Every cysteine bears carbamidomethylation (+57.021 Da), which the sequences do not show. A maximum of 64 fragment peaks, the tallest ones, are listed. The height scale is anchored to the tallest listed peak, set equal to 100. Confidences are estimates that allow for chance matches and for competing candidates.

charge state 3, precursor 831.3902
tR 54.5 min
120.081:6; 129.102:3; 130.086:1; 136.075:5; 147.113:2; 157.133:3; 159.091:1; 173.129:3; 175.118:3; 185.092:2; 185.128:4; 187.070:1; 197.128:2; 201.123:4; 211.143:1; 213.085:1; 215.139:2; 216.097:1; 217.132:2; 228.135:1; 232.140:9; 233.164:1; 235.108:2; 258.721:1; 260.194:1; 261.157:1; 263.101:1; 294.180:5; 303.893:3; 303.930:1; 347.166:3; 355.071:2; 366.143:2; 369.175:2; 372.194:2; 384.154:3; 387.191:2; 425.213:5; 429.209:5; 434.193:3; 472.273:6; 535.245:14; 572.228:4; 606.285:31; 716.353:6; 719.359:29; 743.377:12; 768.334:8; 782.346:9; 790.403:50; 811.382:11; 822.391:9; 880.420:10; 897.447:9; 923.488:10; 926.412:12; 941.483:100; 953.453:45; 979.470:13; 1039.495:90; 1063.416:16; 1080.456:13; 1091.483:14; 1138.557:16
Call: SLEGLFSSFSPDGNTYAIATSDGR [0.90]
Formula: C108H162N28O40; Monoisotopic mass: 2491.1503 Da; Error: -0.6 ppm; Share of listed intensity explained: 34%; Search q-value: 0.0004; Protein match: Anaphase-promoting complex subunit 4 WD40 domain-containing protein (PPAR00522_LOCUS9821, A0A7S0YD14); Order not fixed by the main ion series: S1-L2, E3-G4, L5-T15
Fragment matches: 175.118 y1; 232.140 y2; 347.166 y3; 434.193 y4; 535.245 y5; 606.285 y6; 719.359 y7; 790.403 y8; 953.453 y9; 201.123 b2; 387.191 b4; 369.175 b4-H2O; 716.353 b7-H2O; 173.129 a2; 120.081 imm(F); 136.075 imm(Y)

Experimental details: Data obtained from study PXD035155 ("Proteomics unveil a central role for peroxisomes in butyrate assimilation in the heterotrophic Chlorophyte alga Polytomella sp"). Source species: Polytomella sp. SAG 198.80. Protease: trypsin. Recorded on Q Exactive HF.